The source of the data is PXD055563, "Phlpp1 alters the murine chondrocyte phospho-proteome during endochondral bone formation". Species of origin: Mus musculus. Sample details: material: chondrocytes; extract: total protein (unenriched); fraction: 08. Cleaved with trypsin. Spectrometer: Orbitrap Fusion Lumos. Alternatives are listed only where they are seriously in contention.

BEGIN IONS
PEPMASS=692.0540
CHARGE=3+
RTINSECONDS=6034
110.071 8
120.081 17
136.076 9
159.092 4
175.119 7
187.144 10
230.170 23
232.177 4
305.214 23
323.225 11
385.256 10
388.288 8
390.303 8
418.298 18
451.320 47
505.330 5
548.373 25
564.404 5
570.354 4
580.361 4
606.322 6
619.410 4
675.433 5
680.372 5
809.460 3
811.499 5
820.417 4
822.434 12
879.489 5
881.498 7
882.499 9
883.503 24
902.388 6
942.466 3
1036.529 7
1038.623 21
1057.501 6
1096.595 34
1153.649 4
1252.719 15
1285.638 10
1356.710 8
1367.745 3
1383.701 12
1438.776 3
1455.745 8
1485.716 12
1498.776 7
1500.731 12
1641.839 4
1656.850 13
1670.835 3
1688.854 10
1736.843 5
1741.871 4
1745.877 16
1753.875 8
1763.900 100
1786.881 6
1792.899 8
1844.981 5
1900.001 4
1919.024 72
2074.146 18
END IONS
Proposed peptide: no reliable match
Observed mass: 2073.140 Da